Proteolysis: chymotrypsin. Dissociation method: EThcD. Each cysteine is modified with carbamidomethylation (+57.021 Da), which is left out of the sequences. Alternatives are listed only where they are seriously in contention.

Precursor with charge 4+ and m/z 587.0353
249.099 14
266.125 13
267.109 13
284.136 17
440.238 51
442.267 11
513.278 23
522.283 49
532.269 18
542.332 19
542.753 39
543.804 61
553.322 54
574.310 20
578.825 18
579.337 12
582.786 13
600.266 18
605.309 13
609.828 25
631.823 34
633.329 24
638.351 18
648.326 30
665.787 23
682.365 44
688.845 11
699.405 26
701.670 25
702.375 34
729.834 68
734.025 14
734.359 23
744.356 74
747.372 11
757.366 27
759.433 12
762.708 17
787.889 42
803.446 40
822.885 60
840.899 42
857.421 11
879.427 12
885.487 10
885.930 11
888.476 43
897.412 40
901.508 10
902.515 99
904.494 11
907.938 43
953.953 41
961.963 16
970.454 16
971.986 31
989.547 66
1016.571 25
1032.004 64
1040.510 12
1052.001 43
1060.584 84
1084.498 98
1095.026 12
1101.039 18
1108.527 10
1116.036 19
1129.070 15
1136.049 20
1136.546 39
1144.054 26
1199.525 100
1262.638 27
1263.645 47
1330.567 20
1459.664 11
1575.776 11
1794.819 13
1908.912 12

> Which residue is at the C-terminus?
Leucine or isoleucine (L/I).

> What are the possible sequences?
EHRLECGANDMKVSLGKCQL (confident, 99%)

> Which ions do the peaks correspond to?
mz,ion
249.099,b2-H2O
267.109,b2
284.136,c2
440.238,c3
532.269,z4
542.753,c9++
553.322,c4
574.310,z10++
600.266,c10++
605.309,y5
631.823,z11++
648.326,c17+++
665.787,c11++
682.365,c5
688.845,z12++
701.670,c18+++
702.375,z6
729.834,c12++
734.025,z19+++
734.359,z19+++ iso1
744.356,c19+++
822.885,c14++
840.899,y15++
879.427,c15++
888.476,z8
897.412,z16++
904.494,y8
907.938,c16++
953.953,z17++
961.963,y17++
970.454,c8
971.986,c17++
1016.571,z9
1032.004,z18++
1052.001,c18++
1084.498,c9
1116.036,c19++
1199.525,c10
1262.638,z11
1263.645,z11+H
1330.567,c11
1794.819,z16+H
1908.912,b17-NH3

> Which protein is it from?
Uromodulin (UMOD, P07911), residues 330 to 349.

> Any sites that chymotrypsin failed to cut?
2 left uncut: after L4 and L15.